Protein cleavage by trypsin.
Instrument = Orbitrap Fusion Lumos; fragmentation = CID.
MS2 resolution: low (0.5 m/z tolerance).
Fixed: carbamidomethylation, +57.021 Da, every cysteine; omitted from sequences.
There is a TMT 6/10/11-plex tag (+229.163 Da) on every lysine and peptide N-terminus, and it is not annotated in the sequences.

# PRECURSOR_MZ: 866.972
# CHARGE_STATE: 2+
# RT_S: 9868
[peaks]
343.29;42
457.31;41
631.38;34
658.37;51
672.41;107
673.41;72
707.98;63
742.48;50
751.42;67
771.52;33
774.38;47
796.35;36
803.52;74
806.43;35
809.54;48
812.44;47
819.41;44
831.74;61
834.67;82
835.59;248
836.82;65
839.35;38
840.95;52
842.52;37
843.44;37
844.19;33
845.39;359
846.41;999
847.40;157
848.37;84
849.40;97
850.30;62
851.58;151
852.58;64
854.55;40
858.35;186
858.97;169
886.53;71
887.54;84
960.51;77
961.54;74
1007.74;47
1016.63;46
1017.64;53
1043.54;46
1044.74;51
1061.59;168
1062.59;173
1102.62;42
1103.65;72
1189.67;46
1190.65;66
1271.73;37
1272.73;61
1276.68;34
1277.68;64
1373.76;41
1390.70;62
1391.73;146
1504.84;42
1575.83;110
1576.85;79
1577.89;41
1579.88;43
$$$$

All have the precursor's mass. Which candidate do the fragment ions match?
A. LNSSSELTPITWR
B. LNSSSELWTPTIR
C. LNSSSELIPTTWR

Answer: A
The number of matched b and y ions is 13 for A, 10 for B and 11 for C.

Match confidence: almost certain, 99%
Peaks accounted for: 1061.59 (b8), 672.41 (y5), 960.51 (b7), 886.53 (y7), 1390.70 (y12), 1189.67 (y10), 1043.54 (b8-H2O), 819.41 (a6), 343.29 (b1), 1102.62 (y9), 457.31 (b2), 1373.76 (y12-NH3), 1271.73 (b10), 631.38 (b4), 1276.68 (y11)